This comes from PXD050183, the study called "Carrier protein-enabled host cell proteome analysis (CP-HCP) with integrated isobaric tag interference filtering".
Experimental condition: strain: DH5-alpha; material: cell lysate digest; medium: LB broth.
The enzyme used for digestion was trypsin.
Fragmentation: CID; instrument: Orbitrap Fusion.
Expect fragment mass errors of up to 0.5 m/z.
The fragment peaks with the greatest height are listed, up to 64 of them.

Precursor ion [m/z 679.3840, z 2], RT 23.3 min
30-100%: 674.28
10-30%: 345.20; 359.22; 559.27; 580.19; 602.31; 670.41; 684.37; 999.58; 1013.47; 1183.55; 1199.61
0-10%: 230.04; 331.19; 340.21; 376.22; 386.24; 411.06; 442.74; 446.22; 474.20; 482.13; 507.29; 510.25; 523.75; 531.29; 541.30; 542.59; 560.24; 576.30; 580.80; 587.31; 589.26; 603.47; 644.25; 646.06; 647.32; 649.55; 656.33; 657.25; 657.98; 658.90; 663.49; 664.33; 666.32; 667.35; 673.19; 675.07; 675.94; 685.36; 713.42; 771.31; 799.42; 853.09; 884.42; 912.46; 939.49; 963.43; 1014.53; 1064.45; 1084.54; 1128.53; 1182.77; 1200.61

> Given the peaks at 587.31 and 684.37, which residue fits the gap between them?
Taking the difference yields 97.06, in agreement with proline (P), residue mass 97.05.

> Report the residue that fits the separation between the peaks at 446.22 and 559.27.
Difference 113.05, in line with leucine or isoleucine (L/I) (residue mass 113.08).

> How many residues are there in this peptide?
10 residues in total.

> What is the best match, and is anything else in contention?
(+229.16)-ESIDPIEAVR
Confidence: near certain, 99%

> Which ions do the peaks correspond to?
a1 331.19, y3 345.20, b1 359.22, b2 446.22, y4 474.20, a3 531.29, b3-H2O 541.30, b3 559.27, b3 M+1 560.24, y5 587.31, b4-H2O 656.33, b4-H2O M+1 657.25, y6-H2O 666.32, y6-NH3 667.35, precursor-H2O(2+) 670.41, b4 674.28, y6 684.37, y6 M+1 685.36, b5 771.31, y7 799.42, b6 884.42, y8 912.46, y9 999.58, b7 1013.47, b7 M+1 1014.53, b8 1084.54, b9 1183.55